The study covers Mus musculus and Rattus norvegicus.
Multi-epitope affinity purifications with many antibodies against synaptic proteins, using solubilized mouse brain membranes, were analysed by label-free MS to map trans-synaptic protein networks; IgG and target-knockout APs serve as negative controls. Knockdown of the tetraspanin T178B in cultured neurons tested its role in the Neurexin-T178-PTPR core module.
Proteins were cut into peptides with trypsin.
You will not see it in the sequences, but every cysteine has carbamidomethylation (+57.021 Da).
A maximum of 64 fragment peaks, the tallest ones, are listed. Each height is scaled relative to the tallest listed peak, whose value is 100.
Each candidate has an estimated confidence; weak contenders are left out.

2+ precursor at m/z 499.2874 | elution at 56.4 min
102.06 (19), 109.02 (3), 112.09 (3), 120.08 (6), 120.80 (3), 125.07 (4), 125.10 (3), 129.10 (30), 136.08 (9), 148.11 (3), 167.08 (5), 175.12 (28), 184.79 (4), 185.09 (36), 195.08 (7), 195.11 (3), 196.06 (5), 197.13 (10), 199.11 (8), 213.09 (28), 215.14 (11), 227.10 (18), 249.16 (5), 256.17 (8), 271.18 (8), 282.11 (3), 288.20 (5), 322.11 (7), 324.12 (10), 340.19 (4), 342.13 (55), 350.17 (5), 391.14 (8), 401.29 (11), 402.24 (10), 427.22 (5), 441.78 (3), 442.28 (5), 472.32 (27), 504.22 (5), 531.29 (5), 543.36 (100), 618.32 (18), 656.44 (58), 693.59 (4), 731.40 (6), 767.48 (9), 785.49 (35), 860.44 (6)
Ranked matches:
  DPEIAALIR, probability 0.99
Molecular formula: C44H76N12O14 | Calculated monoisotopic mass: 996.5604 Da | Share of listed intensity explained: 72% | Precursor neutral mass: 996.560 Da | Order taken from the database: none
Assigned peaks:
ion	m/z
imm(E)	102.06
imm(R-NH3)	112.09
y1	175.12
a2	185.09
b2-H2O	195.08
internal PE-CO	199.11
b2	213.09
internal PE	227.10
internal IAA	256.17
y2-NH3	271.18
y2	288.20
b3-H2O	324.12
internal PEI	340.19
b3	342.13
y3	401.29
y8^2+	441.78
y4	472.32
y5	543.36
y6	656.44
y7-H2O	767.48
y7	785.49